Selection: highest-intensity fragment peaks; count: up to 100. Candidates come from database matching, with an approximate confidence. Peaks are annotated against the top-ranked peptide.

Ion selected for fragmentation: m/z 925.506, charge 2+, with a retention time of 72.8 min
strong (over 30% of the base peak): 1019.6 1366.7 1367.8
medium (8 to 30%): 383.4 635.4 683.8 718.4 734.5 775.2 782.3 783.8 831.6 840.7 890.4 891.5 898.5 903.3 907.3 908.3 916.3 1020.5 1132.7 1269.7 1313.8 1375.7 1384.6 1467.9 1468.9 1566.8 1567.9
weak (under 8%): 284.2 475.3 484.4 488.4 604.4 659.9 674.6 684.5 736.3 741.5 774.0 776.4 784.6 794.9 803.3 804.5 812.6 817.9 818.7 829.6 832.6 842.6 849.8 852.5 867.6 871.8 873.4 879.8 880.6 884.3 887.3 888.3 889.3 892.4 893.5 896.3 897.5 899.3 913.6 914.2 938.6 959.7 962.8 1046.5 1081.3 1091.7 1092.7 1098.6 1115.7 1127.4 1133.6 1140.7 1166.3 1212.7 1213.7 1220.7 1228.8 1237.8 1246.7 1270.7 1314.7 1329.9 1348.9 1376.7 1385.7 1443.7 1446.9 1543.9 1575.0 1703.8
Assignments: 475.3 is y4+; 604.4 is y5+ +E; 804.5 is y7+ +TV; 1019.6 is y10+ +GAS; 1132.7 is y11+ +L; 1269.7 is y12+ +H; 635.4 is y12++; 1366.7 is y13+ +P; 683.8 is y13++; 1467.9 is y14+ +T; 734.5 is y14++; 1566.8 is y15+ +V; 783.8 is y15++; 840.7 is y16++ +I; 284.2 is b2+ +[+57.0215]-II; 383.4 is b3+ +V; 484.4 is b4+ +T; 718.4 is b6+ +PH; 831.6 is b7+ +L; 959.7 is b9+ +GA; 1246.7 is b12+ +STV; 1375.7 is b13+ +E; 1446.9 is b14+ +A; 1575.0 is b15+ +Q; 1703.8 is b16+ +E; 873.4 is y8-H2O+; 1115.7 is y11-NH3+; 775.2 is y15-H2O++; 1228.8 is b12-H2O+; 832.6 is b7+ M+1; 1020.5 is y10+ M+1; 1133.6 is y11+ M+1; 1270.7 is y12+ M+1; 1367.8 is y13+ M+1; 1376.7 is b13+ M+1; 1468.9 is y14+ M+1; 1567.9 is y15+ M+1
Shortlist:
* [+57.0215]-IIVTPHLGASTVEAQEK: 85%
Mods: carbamidomethylation on the N-terminus; Calculated mass: 1848.9945 Da; Bonds covered: 14 of 16; From protein: D-3-phosphoglycerate dehydrogenase (serA, A0A0H3KDB7); Organism: Staphylococcus aureus; Precursor neutral mass: 1848.997 Da; Order not shown by the fragments: G8-A9, T11-V12

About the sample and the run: Biological source: Staphylococcus aureus subsp. aureus str. Newman. Recorded for this sample: strain: Newman; material: cells; medium: chemically defined medium without methionine; treatment: methionine addition after methionine deprivation; dose: 10 mM methionine; time: 240 min after methionine addition; method: Orbitrap Elite, label-free. Digestion enzyme: trypsin. The spectra were recorded with CID fragmentation. Fragments were measured at unit resolution, so match them within 0.5 m/z.